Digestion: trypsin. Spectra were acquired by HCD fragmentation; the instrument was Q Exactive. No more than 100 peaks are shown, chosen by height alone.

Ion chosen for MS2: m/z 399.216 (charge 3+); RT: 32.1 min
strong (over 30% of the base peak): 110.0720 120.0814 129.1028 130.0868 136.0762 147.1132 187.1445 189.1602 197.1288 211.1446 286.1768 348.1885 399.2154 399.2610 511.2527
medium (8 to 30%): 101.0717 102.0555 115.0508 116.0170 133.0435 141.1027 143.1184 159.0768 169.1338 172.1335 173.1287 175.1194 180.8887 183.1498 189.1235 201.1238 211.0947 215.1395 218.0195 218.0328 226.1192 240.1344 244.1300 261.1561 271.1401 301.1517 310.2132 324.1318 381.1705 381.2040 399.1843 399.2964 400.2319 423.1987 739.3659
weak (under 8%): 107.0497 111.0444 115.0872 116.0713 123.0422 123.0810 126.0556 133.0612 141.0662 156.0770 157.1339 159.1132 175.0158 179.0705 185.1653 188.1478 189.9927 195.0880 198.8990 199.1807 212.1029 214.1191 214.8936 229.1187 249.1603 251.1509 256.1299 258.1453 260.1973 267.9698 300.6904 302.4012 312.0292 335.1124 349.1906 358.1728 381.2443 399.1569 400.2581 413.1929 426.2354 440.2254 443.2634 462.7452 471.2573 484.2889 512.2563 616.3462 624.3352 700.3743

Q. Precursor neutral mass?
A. Taking the proton mass 1.00728 off the m/z and then multiplying by 3 gives 1194.626 Da.

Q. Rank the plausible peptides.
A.
  TLK(+114.04)DLYSNK	almost certain

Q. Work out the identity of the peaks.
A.
187.1445	a2
129.1028	y1-H2O
136.0762	Y immonium
197.1288	b2-H2O
348.1885	y3
147.1132	y1
130.0868	y1-NH3
399.2154	precursor³⁺
511.2527	y4
215.1395	b2
261.1561	y2
244.1300	y2-NH3
739.3659	y6
349.1906	y3 13C
512.2563	y4 13C
624.3352	y5
188.1478	a2 13C
256.1299	y4²⁺
471.2573	int LK(+114.04)D

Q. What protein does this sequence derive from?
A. Cyclic AMP-dependent transcription factor ATF-1 (ATF1, P18846), residues 261 to 269.

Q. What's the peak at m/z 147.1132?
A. Ion y1 is the peak at m/z 147.1132: the last residue (K), charge 1+.